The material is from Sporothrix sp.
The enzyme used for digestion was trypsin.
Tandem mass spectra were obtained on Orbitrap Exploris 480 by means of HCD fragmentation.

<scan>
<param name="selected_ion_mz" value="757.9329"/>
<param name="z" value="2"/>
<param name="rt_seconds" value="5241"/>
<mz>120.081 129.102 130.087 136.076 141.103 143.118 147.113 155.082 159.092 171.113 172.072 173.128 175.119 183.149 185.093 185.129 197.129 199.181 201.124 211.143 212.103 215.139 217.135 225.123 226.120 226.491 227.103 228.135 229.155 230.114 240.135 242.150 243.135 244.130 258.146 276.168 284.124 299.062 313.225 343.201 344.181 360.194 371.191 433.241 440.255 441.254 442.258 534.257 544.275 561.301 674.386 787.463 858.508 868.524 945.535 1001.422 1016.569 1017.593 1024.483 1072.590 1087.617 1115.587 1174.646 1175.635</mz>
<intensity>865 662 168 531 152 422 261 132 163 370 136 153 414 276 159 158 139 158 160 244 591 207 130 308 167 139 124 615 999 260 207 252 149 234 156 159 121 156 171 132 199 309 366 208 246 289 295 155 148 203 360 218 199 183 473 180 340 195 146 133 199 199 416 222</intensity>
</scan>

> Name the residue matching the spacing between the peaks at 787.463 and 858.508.
It works out to 71.045, which fits alanine (A) (residue mass 71.037).

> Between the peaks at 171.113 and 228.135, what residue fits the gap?
Here the gap is 57.022, a match for glycine (G) with its residue mass of 57.021.

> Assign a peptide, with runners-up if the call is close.
  GLGLSAASAILQAGASK (firm)

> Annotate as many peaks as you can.
129.102 = y1-H2O, 228.135 = b3, 212.103 = SAA-H2O internal, 945.535 = y10, 143.118 = a2, 1174.646 = y13, 171.113 = b2, 674.386 = y7, 1016.569 = y11, 147.113 = y1, 230.114 = SAA internal, 787.463 = y8, 433.241 = y5, 240.135 = GLS-H2O internal, 561.301 = y6, 858.508 = y9, 1087.617 = y12, 130.087 = y1-NH3, 258.146 = GLS internal, 544.275 = y6-NH3

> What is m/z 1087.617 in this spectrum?
Identity of m/z 1087.617: y12 - the last 12 residues (AASAILQAGASK), charge 1+.

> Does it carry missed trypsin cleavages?
No site was missed.

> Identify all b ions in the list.
b2 and b3.

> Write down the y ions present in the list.
y1, y5, y6, y7, y8, y9, y10, y11, y12 and y13.